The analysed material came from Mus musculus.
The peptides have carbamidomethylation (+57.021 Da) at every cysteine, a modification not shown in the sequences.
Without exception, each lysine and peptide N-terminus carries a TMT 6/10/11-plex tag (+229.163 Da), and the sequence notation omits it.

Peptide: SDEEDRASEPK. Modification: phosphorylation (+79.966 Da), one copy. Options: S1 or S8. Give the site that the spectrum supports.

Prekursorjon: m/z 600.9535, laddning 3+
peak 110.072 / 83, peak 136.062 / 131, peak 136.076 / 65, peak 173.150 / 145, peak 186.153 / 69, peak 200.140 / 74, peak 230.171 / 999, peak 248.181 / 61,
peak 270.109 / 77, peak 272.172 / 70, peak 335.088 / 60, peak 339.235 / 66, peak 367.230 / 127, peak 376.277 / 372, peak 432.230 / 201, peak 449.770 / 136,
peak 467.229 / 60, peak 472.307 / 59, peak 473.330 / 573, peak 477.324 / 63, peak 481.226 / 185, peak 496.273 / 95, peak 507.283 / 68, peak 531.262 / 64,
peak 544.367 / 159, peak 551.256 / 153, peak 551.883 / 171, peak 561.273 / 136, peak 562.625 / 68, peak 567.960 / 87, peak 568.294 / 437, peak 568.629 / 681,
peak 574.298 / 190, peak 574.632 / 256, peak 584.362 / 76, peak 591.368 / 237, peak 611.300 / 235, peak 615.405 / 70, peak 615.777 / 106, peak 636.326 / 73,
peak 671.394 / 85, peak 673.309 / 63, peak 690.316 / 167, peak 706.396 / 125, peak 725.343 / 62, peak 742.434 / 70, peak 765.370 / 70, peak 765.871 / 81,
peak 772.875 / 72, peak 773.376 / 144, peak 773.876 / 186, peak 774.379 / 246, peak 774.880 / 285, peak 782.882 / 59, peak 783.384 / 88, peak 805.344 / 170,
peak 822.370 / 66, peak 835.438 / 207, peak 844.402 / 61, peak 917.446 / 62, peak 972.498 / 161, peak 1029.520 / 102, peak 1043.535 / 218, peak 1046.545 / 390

ion(s): b2 at 432.230, b6++ at 481.226 and b5 at 805.344 | fits: S8 | does not fit: S1. Position of the modification: S8. Written out: SDEEDRAS(ph)EPK.

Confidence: secure, 99%
Labelled peaks: 230.171 [tag ion], 376.277 [y1], 432.230 [b2], 449.770 [y6-H3PO4++], 473.330 [y2], 481.226 [b6++], 507.283 [y7-H3PO4++], 551.256 [b8-H3PO4++], 561.273 [b3], 568.294 [p-H3PO4+++], 568.629 [p-H3PO4+++ 13C], 584.362 [y3-H2O], 615.777 [b9-H3PO4++], 636.326 [y9-H3PO4++], 671.394 [y4-H3PO4], 690.316 [b4], 742.434 [y5-H3PO4], 805.344 [b5]